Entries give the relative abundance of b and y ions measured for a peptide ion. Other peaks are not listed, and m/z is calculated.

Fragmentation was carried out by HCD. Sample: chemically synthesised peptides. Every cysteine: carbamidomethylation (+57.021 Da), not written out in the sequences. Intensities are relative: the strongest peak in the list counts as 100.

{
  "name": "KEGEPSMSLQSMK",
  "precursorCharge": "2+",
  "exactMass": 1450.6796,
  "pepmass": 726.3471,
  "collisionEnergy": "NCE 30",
  "masses": [147.113, 258.145, 278.153, 365.185, 444.209, 493.244, 587.774, 606.328, 693.360, 759.334, 824.400, 846.366, 959.450, 1008.485, 1087.509, 1174.541, 1194.549, 1305.581, 1323.592],
  "heights": [17, 13, 13, 17, 30, 9, 9, 9, 13, 4, 9, 9, 9, 100, 9, 9, 30, 9, 22],
  "annotation": ["y1", "b2", "y2", "y3", "b4", "y4", "b11(2+)", "y5", "y6", "b7", "y7", "b8", "b9", "y9", "b10", "b11", "y11", "b12", "y12"]
}

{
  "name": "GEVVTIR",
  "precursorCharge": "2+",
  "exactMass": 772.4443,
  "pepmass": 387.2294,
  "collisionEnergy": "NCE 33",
  "masses": [175.119, 187.071, 244.663, 286.140, 288.203, 389.251, 488.319, 587.388],
  "heights": [39, 67, 2, 15, 9, 75, 100, 78],
  "annotation": ["y1", "b2", "y4(2+)", "b3", "y2", "y3", "y4", "y5"]
}

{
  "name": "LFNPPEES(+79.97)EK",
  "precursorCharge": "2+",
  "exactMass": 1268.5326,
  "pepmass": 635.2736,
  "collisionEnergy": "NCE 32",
  "masses": [147.113, 261.160, 276.155, 399.650, 448.176, 505.197, 798.292, 895.344, 1009.387, 1156.456],
  "heights": [14, 100, 3, 7, 24, 4, 33, 81, 16, 3],
  "annotation": ["y1", "b2", "y2", "y6(2+)", "y7(2+)", "y8(2+)", "y6", "y7", "y8", "y9"]
}

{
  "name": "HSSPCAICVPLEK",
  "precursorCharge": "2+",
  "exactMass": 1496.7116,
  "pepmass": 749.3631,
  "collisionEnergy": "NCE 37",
  "masses": [147.113, 225.098, 276.155, 312.130, 320.629, 377.171, 389.239, 457.186, 486.292, 569.214, 585.361, 640.251, 745.391, 753.335, 858.475, 913.365, 929.512, 1012.434, 1089.543, 1186.596, 1273.628],
  "heights": [17, 62, 37, 13, 5, 6, 13, 2, 100, 11, 11, 26, 11, 25, 3, 26, 3, 23, 2, 8, 2],
  "annotation": ["y1", "b2", "y2", "b3", "b6(2+)", "b7(2+)", "y3", "b8(2+)", "y4", "b5", "y5", "b6", "y6", "b7", "y7", "b8", "y8", "b9", "y9", "y10", "y11"]
}

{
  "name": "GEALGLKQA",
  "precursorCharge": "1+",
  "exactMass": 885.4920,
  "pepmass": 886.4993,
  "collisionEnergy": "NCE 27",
  "masses": [187.071, 218.114, 258.108, 346.208, 371.193, 428.214, 459.293, 516.314, 541.298, 629.398, 669.393, 700.435, 797.452],
  "heights": [3, 11, 13, 60, 7, 30, 14, 30, 63, 16, 21, 20, 100],
  "annotation": ["b2", "y2", "b3", "y3", "b4", "b5", "y4", "y5", "b6", "y6", "b7", "y7", "b8"]
}

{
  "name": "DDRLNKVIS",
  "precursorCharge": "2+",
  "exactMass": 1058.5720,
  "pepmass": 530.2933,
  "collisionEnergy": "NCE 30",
  "masses": [106.050, 219.134, 231.061, 318.202, 371.696, 387.162, 415.266, 421.230, 446.297, 472.780, 477.772, 500.246, 614.289, 742.384, 841.453],
  "heights": [3, 52, 1, 2, 12, 4, 10, 100, 2, 20, 77, 4, 15, 49, 42],
  "annotation": ["y1", "y2", "b2", "y3", "b6(2+)", "b3", "y7(2+)", "b7(2+)", "y4", "y8(2+)", "b8(2+)", "b4", "b5", "b6", "b7"]
}

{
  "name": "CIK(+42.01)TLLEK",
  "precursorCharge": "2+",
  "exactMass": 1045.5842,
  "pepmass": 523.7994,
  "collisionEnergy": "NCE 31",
  "masses": [147.113, 274.122, 276.155, 387.242, 389.239, 443.784, 444.228, 502.324, 545.275, 603.371, 658.359, 771.443, 773.477, 886.561, 900.486],
  "heights": [19, 15, 15, 5, 15, 5, 13, 11, 6, 39, 4, 2, 100, 9, 1],
  "annotation": ["y1", "b2", "y2", "y6(2+)", "y3", "y7(2+)", "b3", "y4", "b4", "y5", "b5", "b6", "y6", "y7", "b7"]
}